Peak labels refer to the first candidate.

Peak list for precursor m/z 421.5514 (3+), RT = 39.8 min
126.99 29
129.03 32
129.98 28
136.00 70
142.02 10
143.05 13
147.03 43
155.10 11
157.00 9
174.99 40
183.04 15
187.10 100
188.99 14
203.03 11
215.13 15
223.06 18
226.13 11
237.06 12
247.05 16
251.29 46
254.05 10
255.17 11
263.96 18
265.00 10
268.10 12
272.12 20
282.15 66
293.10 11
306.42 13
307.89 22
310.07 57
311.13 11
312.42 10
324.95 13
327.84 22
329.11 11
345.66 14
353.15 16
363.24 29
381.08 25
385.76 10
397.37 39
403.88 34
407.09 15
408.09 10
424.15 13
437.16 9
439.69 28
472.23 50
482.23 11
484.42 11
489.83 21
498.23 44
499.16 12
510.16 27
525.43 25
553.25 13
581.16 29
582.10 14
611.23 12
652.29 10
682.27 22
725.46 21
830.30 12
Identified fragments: b2-H2O 126.99, y1-H2O 129.03, imm(Y) 136.00, y1 147.03, a3 254.05, b3 or b6-H2O^2 282.15, y2-NH3 293.10, y2 310.07, a4 353.15, b4 381.08, y4 498.23, y4 iso1 499.16, b5 510.16, b6 581.16, b6 iso1 582.10, y5 611.23, b7 652.29, y6 682.27
Top hit: SGHVEAAITSYK, confident
Calculated monoisotopic mass: 1261.6303 Da; Mass error: +1.7 ppm; Backbone bonds with an ion: 7 of 11; Neutral mass: 1261.632 Da; Specificity: one end was not made by the enzyme; Stretches of unproven order: S1-V4, T9-S10

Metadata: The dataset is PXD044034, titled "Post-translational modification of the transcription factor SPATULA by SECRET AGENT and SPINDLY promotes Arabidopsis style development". The sample was prepared from Arabidopsis thaliana. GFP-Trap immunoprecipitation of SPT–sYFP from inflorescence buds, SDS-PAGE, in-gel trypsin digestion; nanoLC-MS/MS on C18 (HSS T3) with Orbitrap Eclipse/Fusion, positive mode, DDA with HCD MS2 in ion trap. The sample: material: inflorescence. The protease here was trypsin. Fragmentation technique: HCD. Fragments were measured at unit resolution, so match them within 0.5 m/z.